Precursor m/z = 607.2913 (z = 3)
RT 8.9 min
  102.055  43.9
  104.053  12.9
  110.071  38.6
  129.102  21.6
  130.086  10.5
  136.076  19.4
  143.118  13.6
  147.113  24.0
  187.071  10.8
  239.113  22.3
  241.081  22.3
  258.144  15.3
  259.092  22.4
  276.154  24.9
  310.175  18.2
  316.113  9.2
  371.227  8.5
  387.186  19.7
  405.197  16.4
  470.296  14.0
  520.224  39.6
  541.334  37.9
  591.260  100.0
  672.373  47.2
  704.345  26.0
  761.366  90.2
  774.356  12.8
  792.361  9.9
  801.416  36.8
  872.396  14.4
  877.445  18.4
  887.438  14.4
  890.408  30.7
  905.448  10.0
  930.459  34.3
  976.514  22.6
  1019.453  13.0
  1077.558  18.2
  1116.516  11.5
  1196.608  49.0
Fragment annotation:
| m/z | ion |
|---|---|
| 102.055 | E immonium |
| 104.053 | M immonium |
| 129.102 | y1-H2O |
| 130.086 | y1-NH3 |
| 147.113 | y1 |
| 187.071 | internal EG |
| 241.081 | internal EE-H2O |
| 258.144 | y2-H2O |
| 259.092 | internal EE |
| 276.154 | y2 |
| 316.113 | internal EEG |
| 371.227 | b3 |
| 387.186 | y3-H2O |
| 405.197 | y3 |
| 470.296 | b4 |
| 520.224 | y4 |
| 541.334 | b5 |
| 591.260 | y5 |
| 672.373 | b6 |
| 704.345 | y6 |
| 761.366 | y7 |
| 801.416 | b7 |
| 872.396 | y8-H2O |
| 890.408 | y8 |
| 930.459 | b8 |
| 1019.453 | y9 |
| 1116.516 | b10 |
Proposed peptide: KLEVAMEEEGLADEEK (confidence 99%)
Share of listed intensity explained: 74%
Backbone bonds with an ion: 13 of 15
Stretches of unproven order: K1-E3

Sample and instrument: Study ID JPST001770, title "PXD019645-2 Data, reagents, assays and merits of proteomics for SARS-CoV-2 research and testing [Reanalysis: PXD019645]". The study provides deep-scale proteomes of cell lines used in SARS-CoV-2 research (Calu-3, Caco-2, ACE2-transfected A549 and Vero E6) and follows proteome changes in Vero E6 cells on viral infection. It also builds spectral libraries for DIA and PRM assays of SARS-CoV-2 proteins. Enzymatic digestion was performed using trypsin. Mass spectrometer: Orbitrap Fusion Lumos.